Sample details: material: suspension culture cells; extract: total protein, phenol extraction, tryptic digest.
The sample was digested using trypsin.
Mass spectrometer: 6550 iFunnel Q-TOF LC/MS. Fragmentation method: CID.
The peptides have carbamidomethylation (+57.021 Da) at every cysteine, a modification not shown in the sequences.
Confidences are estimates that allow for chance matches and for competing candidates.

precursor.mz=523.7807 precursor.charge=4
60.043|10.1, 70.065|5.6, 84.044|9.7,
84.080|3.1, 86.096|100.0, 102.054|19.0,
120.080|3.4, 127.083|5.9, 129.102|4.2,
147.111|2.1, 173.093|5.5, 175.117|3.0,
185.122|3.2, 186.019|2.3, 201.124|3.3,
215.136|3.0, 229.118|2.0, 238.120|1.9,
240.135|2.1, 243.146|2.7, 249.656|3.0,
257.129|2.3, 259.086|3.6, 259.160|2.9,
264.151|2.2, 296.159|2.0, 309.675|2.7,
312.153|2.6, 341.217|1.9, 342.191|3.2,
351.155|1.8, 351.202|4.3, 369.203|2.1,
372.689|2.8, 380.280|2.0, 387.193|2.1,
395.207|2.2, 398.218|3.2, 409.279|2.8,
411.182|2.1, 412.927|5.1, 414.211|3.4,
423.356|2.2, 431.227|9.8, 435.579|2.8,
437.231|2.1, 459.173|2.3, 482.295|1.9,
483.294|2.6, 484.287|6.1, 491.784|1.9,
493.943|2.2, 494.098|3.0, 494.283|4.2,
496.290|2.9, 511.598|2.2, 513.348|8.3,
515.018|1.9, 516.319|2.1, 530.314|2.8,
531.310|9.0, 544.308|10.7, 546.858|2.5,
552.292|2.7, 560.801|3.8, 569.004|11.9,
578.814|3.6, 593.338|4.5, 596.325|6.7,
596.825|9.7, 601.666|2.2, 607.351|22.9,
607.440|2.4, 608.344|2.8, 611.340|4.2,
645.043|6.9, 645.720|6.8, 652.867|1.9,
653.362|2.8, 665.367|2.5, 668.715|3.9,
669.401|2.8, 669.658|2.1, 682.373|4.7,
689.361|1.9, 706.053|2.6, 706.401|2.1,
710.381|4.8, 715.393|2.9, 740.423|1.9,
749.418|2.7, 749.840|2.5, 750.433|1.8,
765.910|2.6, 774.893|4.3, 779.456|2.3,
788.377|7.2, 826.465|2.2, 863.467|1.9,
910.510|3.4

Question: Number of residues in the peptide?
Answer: It has 19 residues.

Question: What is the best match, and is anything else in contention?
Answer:
#1 KGGTSIEDLAEKFPDMIIK 99%

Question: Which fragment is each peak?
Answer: 86.096 is imm(L/I), 102.054 is imm(E), 544.308 is b6, 431.227 is b5, 84.044 is imm(E-H2O), 596.825 is y10++ isotope, 788.377 is b8, 596.325 is y10++, 70.065 is imm(P), 710.381 is y12++, 774.893 is y13++, 129.102 is y1-H2O, 560.801 is y9++, 120.080 is imm(F), 84.080 is imm(K-NH3), 496.290 is y8++, 435.579 is y11+++, 552.292 is y9-NH3++, 243.146 is b3, 765.910 is y13-H2O++, 147.111 is y1, 652.867 is y11++, 863.467 is y7

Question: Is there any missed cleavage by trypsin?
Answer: Number missed: 2, directly after K1 and K12.

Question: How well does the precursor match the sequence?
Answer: By calculation the m/z is 523.7803, which means an error of +0.7 ppm.

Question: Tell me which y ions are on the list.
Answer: y1, y7, y8, y9, y10, y11, y12 and y13.

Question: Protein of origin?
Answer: Succinate--CoA ligase [ADP-forming] subunit beta, mitochondrial (L484_005931, W9R0G6, Morus notabilis), residues 163 to 181.